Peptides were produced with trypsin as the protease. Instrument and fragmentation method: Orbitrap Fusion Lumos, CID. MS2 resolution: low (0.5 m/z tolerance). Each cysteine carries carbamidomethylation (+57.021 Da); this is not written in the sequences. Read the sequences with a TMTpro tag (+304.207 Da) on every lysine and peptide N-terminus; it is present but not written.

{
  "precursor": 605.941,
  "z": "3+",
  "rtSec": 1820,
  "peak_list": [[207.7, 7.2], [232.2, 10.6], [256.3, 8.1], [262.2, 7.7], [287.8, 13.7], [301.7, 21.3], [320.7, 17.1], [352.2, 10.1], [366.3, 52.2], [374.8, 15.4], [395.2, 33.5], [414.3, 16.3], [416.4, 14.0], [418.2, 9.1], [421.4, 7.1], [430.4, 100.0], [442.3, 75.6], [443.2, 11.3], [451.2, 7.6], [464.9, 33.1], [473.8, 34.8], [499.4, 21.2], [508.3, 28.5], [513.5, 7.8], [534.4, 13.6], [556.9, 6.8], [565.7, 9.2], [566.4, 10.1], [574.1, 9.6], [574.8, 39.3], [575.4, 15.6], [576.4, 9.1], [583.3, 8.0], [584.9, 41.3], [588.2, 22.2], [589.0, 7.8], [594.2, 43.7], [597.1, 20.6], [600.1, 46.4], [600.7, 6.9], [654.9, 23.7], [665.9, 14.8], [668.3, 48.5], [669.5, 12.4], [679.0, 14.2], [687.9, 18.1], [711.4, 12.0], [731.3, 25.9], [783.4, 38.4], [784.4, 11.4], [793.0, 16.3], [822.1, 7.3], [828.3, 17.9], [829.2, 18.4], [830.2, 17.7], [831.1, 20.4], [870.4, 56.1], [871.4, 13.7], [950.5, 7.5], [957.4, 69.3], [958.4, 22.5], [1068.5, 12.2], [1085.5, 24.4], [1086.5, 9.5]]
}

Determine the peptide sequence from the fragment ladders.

The precursor at m/z 605.941 with charge 3+ has a neutral mass of 1814.801 Da.

y series from the C-terminal end, starting value H2O + H+ (19.018):
y2 232.2: +213.2 = tentatively G + R, or N + V, order unknown
y3 395.2: +163.0 = Y
y4 508.3: +113.1 = L/I
y5 668.3: +160.0 = C(+57.02)
y6 783.4: +115.1 = D
y7 870.4: +87.0 = S
y8 957.4: +87.0 = S
y9 1085.5: +128.1 = Q
Subtract the last y ion from the whole peptide (MH+): 730.3 = an open gap

The b ions, taken from the N-terminus, build up from a proton (1.007):
b1 442.3: +441.3 = H with the terminal +304.21
b3 731.3: +289.0 = tentatively C(+57.02) + E, order unknown

These singly charged ions give only part of the sequence: H{289.0}QSSDCLY{213.2}. Any L could be I.

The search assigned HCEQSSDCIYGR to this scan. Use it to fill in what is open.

289.0 = C(+57.02)E (calculated 289.073)
213.2 = GR (calculated 213.123)
Its calculated mass is 1814.800 Da, and the precursor gives 1814.801.

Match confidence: 99%
Peak assignments: 232.2: y2 +GR, 395.2: y3 +Y, 508.3: y4 +I, 668.3: y5 +C, 783.4: y6 +D, 870.4: y7 +S, 957.4: y8 +S, 1085.5: y9 +Q, 687.9: y11 2+ +CE, 442.3: b1 +H, 301.7: b2 2+ +C, 731.3: b3 +E, 366.3: b3 2+, 430.4: b4 2+ +Q, 473.8: b5 2+ +S, 574.8: b7 2+ +SD, 654.9: b8 2+ +C, 711.4: b9 2+ +I, 793.0: b10 2+ +Y, 1068.5: y9-NH3, 534.4: y9-H2O 2+, 679.0: y11-H2O 2+, 414.3: a1, 600.1: prec-H2O 3+, 443.2: b1 iso1, 669.5: y5 iso1, 784.4: y6 iso1, 871.4: y7 iso1, 958.4: y8 iso1, 1086.5: y9 iso1